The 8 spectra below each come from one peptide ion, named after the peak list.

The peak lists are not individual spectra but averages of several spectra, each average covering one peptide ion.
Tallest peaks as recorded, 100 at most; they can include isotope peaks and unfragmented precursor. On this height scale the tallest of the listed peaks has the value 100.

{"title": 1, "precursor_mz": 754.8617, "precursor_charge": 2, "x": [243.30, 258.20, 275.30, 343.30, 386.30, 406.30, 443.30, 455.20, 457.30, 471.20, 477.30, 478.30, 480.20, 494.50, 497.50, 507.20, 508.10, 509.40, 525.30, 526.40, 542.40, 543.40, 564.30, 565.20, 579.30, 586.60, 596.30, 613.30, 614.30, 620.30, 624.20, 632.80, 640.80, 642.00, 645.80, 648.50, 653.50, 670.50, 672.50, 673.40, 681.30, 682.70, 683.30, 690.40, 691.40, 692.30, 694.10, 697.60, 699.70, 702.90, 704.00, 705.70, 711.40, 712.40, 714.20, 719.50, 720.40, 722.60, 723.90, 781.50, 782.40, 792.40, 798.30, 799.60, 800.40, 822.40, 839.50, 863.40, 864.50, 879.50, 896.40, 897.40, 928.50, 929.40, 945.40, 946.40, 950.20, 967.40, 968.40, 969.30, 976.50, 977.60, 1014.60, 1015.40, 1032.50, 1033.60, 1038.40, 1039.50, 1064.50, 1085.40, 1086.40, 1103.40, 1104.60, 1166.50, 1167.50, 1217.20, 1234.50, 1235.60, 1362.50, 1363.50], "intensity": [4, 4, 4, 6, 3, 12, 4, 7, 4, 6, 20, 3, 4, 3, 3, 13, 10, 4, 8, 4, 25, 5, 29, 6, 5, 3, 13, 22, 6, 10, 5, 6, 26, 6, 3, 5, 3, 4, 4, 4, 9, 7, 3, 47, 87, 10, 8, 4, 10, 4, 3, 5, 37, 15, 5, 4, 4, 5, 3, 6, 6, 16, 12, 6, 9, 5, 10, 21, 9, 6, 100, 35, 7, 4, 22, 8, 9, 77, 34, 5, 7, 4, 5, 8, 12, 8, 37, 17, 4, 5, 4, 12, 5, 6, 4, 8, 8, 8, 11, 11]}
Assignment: DINQAAGQFSAMQK [confident, 99%]
Modified residues: none
Share of listed intensity explained: 60%
Organism: Escherichia coli
Fragment ions: 275.30 [y2+]; 406.30 [y3+]; 477.30 [y4+]; 564.30 [y5+]; 711.40 [y6+]; 839.50 [y7+]; 896.40 [y8+]; 967.40 [y9+]; 1038.40 [y10+]; 1166.50 [y11+]; 640.80 [y12++]; 343.30 [b3+]; 471.20 [b4+]; 542.40 [b5+]; 613.30 [b6+]; 798.30 [b8+]; 945.40 [b9+]; 1032.50 [b10+]; 1103.40 [b11+]; 1234.50 [b12+]; 1362.50 [b13+]; 258.20 [y2-NH3+]; 822.40 [y7-NH3+]; 879.50 [y8-NH3+]; 525.30 [b5-NH3+]; 596.30 [b6-NH3+]; 928.50 [b9-NH3+]; 1015.40 [b10-NH3+]; 443.30 [a4+]; 478.30 [y4+ isotope]; 543.40 [b5+ isotope]; 565.20 [y5+ isotope]; 614.30 [b6+ isotope]; 712.40 [y6+ isotope]; 897.40 [y8+ isotope]; 929.40 [b9-NH3+ isotope]; 946.40 [b9+ isotope]; 968.40 [y9+ isotope]; 1033.60 [b10+ isotope]; 1039.50 [y10+ isotope]; 1104.60 [b11+ isotope]; 1167.50 [y11+ isotope]; 1363.50 [b13+ isotope]

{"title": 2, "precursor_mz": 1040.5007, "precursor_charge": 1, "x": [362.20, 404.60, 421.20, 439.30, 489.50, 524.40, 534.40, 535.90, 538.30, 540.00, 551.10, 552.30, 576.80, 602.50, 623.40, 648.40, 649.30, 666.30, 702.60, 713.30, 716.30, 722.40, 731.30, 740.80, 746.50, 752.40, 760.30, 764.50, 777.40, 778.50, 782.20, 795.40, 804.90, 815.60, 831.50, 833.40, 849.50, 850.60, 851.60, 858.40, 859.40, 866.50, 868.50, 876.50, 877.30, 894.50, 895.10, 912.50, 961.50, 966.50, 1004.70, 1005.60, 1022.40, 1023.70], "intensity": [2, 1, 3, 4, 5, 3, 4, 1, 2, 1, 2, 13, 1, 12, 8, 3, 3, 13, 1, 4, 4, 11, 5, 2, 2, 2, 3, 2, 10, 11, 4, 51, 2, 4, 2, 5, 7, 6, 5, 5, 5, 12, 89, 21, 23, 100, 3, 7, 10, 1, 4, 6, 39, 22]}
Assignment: GDHELNEVK [confident, 99%]
Modified residues: none
Share of listed intensity explained: 64%
Organism: Escherichia coli
Fragment ions: 602.50 [y5+]; 868.50 [y7+]; 552.30 [b5+]; 666.30 [b6+]; 795.40 [b7+]; 894.50 [b8+]; 421.20 [b4-H2O+]; 777.40 [b7-H2O+]; 876.50 [b8-H2O+]; 866.50 [a8+]; 1022.40 [precursor-H2O+]

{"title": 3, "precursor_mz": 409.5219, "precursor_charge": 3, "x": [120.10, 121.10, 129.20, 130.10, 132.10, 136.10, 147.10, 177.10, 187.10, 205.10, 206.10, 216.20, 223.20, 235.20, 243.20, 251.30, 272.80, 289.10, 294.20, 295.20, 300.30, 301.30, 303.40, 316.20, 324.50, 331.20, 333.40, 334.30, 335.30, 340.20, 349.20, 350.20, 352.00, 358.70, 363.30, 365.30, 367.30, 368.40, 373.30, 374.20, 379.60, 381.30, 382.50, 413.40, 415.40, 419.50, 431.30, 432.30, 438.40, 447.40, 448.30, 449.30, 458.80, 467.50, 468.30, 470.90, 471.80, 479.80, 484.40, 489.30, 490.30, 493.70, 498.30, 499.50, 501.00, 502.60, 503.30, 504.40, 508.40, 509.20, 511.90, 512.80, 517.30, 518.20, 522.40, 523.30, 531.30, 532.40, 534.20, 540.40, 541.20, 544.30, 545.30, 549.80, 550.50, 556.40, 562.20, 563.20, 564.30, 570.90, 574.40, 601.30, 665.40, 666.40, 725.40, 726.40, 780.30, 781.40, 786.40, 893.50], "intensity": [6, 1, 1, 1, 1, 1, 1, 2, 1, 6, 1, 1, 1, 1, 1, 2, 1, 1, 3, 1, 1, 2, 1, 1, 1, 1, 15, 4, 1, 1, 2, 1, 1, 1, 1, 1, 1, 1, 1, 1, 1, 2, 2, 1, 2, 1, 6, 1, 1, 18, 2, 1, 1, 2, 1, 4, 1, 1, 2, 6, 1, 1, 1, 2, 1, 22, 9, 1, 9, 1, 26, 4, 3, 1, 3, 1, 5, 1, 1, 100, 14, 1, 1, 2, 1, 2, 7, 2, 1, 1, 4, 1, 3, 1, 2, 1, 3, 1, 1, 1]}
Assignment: FGELDYAHM(+15.99)K [confident, 99%]
Modified residues: oxidation on M9
Share of listed intensity explained: 61%
Organism: Escherichia coli
Fragment ions: 294.20 [y2+]; 431.30 [y3+]; 665.40 [y5+]; 333.40 [y5++]; 780.30 [y6+]; 511.90 [y8++]; 540.40 [y9++]; 205.10 [b2+]; 562.20 [b5+]; 531.30 [y9-H2O++]; 177.10 [a2+]; 447.40 [b4+ or y7++]; 502.60 [y4+ or y8-H2O++]; 432.30 [y3+ isotope]; 563.20 [b5+ isotope]; 666.40 [y5+ isotope]; 781.40 [y6+ isotope]

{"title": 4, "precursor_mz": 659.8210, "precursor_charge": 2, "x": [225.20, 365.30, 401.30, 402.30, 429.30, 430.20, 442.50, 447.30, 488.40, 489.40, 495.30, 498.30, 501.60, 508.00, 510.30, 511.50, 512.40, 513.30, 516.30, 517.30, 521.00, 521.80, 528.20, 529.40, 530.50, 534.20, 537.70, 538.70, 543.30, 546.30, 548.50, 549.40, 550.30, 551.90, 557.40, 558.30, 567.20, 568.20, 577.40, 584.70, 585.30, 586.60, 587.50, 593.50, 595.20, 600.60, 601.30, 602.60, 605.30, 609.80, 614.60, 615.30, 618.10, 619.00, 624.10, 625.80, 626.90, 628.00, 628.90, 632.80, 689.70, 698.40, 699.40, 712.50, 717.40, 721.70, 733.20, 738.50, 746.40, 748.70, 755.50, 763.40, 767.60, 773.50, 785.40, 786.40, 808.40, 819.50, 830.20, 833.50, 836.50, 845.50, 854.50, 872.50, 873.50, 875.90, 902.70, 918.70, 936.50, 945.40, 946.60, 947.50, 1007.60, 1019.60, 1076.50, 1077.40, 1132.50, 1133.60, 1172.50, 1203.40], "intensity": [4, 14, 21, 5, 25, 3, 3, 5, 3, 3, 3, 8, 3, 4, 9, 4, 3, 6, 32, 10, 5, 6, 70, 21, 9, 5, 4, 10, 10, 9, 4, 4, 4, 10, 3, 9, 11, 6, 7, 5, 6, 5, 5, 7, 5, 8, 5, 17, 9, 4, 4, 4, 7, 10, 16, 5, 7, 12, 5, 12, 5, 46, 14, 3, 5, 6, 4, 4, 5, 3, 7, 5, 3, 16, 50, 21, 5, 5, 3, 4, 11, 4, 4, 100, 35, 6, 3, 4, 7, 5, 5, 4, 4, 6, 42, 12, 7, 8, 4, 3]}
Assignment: EIGFSSGIYAM(+15.99)K [confident, 99%]
Modified residues: oxidation on M11
Share of listed intensity explained: 54%
Organism: Escherichia coli
Fragment ions: 365.30 [y3+]; 528.20 [y4+]; 698.40 [y6+]; 785.40 [y7+]; 872.50 [y8+]; 1019.60 [y9+]; 1076.50 [y10+]; 538.70 [y10++]; 447.30 [b4+]; 534.20 [b5+]; 854.50 [y8-H2O+]; 225.20 [b2-H2O+]; 429.30 [b4-H2O+]; 516.30 [b5-H2O+]; 773.50 [b8-H2O+]; 936.50 [b9-H2O+]; 1007.60 [b10-H2O+]; 763.40 [a8+]; 510.30 [y4-H2O+ or y9++]; 430.20 [b4-H2O+ isotope]; 517.30 [b5-H2O+ isotope]; 699.40 [y6+ isotope]; 786.40 [y7+ isotope]; 873.50 [y8+ isotope]; 1077.40 [y10+ isotope]

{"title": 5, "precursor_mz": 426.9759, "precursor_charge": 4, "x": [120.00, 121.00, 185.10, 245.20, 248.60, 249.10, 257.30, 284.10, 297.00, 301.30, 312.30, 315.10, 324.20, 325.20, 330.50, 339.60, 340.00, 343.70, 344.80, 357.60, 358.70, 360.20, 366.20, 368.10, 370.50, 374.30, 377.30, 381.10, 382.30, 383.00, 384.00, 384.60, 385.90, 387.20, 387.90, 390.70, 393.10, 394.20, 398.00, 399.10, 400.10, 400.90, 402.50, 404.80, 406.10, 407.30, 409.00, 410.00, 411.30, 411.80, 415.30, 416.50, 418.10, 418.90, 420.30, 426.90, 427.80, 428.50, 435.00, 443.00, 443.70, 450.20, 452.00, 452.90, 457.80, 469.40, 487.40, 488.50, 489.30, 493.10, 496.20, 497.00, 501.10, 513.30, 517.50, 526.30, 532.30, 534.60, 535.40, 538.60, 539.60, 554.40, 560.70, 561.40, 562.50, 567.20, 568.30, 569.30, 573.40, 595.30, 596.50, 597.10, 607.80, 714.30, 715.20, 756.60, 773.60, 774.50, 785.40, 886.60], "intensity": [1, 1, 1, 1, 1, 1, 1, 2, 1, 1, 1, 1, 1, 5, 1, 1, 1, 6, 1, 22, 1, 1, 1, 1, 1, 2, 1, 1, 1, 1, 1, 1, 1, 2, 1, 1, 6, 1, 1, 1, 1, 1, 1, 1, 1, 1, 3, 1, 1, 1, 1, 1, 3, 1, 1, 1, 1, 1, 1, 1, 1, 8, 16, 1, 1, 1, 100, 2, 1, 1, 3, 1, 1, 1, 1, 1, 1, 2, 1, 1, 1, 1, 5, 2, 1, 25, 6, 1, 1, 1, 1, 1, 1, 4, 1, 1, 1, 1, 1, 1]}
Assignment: EDIRAFAENWLGKR [probable, 90%]
Modified residues: none
Share of listed intensity explained: 73%
Organism: Escherichia coli
Fragment ions: 387.20 [y6++]; 452.00 [y7++]; 487.40 [y8++]; 325.20 [y8+++]; 560.70 [y9++]; 450.20 [y11+++]; 496.20 [b4-H2O+]; 567.20 [b5-H2O+]; 714.30 [b6-H2O+]; 357.60 [b6-H2O++]; 715.20 [b6-H2O+ isotope]

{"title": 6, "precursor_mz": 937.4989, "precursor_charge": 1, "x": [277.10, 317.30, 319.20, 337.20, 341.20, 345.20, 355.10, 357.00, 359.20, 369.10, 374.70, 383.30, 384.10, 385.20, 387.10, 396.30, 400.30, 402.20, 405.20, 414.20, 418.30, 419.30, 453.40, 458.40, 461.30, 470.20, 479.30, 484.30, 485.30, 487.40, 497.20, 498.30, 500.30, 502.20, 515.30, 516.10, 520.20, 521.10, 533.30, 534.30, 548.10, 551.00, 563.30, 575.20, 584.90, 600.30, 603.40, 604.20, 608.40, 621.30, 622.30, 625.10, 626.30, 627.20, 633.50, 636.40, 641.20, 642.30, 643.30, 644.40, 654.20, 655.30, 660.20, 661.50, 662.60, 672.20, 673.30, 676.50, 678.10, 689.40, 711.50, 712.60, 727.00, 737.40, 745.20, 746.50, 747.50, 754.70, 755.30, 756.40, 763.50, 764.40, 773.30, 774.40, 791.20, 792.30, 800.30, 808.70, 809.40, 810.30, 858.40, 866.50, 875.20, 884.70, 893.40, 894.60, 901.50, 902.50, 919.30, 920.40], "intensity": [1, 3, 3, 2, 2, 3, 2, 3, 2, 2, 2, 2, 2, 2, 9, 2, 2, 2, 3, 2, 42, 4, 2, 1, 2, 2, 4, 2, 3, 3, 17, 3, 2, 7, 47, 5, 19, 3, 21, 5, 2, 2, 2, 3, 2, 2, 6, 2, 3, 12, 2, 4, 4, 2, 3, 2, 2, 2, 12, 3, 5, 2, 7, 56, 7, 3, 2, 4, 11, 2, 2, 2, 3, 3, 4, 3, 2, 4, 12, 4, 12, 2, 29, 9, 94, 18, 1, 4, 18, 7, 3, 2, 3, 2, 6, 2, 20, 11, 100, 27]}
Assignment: FEKDTGIK [confident, 99%]
Modified residues: none
Share of listed intensity explained: 48%
Organism: Escherichia coli
Fragment ions: 418.30 [y4+]; 533.30 [y5+]; 661.50 [y6+]; 520.20 [b4+]; 621.30 [b5+]; 791.20 [b7+]; 515.30 [y5-H2O+]; 643.30 [y6-H2O+]; 773.30 [b7-H2O+]; 763.50 [a7+]; 419.30 [y4+ isotope]; 521.10 [b4+ isotope]; 534.30 [y5+ isotope]; 622.30 [b5+ isotope]; 644.40 [y6-H2O+ isotope]; 662.60 [y6+ isotope]; 774.40 [b7-H2O+ isotope]; 792.30 [b7+ isotope]

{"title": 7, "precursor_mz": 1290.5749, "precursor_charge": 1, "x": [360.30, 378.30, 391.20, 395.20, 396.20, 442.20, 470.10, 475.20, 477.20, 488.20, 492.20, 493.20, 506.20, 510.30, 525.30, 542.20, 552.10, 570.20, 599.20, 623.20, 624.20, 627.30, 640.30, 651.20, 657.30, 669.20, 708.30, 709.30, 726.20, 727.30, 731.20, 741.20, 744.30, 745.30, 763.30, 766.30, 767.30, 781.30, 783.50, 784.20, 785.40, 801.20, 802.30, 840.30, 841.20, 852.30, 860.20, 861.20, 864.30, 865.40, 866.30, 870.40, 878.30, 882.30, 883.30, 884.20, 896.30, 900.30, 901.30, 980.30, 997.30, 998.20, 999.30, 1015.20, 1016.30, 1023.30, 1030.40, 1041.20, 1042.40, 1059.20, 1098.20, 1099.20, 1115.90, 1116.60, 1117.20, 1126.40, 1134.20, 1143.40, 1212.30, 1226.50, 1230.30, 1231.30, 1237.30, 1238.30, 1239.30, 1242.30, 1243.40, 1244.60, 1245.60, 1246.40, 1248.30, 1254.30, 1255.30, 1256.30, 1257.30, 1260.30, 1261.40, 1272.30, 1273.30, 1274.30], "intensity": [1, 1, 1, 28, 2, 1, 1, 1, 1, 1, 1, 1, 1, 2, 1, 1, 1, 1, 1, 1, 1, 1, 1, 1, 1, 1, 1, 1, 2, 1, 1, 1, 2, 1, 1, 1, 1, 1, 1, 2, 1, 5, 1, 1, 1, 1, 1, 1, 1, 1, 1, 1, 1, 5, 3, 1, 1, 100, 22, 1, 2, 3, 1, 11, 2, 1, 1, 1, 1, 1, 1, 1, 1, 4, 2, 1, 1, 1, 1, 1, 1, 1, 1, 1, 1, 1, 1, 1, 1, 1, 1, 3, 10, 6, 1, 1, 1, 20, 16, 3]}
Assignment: FQDVGSFDYGR [confident, 99%]
Modified residues: none
Share of listed intensity explained: 62%
Organism: Escherichia coli
Fragment ions: 395.20 [y3+]; 900.30 [y8+]; 1015.20 [y9+]; 1272.30 [precursor-H2O+]; 396.20 [y3+ isotope]; 901.30 [y8+ isotope]; 1016.30 [y9+ isotope]

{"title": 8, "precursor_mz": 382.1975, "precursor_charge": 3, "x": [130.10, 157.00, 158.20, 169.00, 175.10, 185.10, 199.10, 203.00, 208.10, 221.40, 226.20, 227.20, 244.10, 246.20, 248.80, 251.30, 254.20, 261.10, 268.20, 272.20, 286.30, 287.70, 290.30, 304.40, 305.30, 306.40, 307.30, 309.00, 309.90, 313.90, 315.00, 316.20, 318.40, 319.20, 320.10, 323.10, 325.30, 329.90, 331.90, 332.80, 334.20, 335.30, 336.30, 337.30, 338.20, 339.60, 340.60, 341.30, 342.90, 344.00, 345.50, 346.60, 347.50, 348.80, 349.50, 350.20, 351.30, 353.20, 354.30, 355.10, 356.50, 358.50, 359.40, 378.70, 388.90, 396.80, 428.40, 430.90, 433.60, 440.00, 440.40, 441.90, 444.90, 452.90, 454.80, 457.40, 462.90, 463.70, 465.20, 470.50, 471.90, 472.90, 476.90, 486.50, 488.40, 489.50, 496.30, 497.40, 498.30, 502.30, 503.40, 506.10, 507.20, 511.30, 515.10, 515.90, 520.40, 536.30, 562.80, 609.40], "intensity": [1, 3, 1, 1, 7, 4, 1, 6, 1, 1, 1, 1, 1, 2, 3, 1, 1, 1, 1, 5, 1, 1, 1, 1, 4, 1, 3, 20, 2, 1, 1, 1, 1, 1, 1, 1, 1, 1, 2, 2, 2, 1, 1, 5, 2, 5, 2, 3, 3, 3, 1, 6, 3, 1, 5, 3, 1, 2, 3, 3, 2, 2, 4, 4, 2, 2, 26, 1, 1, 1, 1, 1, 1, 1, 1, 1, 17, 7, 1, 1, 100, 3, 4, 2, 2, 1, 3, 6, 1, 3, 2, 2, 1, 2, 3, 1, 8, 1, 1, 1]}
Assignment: DSSVM(+15.99)LHLAR [confident, 99%]
Modified residues: oxidation on M5
Share of listed intensity explained: 47%
Organism: Escherichia coli
Fragment ions: 496.30 [y4+]; 428.40 [y7++]; 471.90 [y8++]; 203.00 [b2+]; 462.90 [y8-H2O++]; 309.00 [y8-H2O+++]

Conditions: The origin of the sample is Escherichia coli. How were the ions fragmented? By CID. Fragment m/z values are accurate only to about 0.5.